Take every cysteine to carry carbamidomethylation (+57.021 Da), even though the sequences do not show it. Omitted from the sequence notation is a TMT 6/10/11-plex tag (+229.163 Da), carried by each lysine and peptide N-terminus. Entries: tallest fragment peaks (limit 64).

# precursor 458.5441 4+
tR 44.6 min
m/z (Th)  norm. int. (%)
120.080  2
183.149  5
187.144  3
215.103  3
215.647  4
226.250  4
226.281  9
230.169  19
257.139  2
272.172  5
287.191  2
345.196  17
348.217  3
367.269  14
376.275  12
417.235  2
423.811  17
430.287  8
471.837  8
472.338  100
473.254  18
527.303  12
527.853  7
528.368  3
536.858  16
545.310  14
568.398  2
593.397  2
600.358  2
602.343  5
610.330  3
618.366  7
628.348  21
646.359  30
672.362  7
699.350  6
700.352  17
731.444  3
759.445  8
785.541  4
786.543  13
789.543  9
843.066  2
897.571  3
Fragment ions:
376.28	y1 +K
367.27	y2++ +K
423.81	y3++ +L
472.34	y4++ +P
536.86	y5++ +E
593.40	y6++ +I
345.20	b1 +D
545.31	b3 +LS
646.36	b4 +T
759.45	b5 +I
527.85	y5-H2O++
527.30	b3-H2O
628.35	b4-H2O
430.29	a2
618.37	a4
731.44	a5
568.40	internal PLK
230.17	intact tag
Call: DLSTIEPLKK
ID confidence: medium
Could also be: DISTLEPLKK (very low)

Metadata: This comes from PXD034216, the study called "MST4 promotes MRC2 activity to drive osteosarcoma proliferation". Species: Homo sapiens. Experimental condition: strain: SaOS-2; material: osteosarcoma cells; tmt mix: MST4 overexpression and empty vector control, three replicates each. The digesting enzyme was trypsin. Instrument: Orbitrap Fusion (fragmentation by HCD).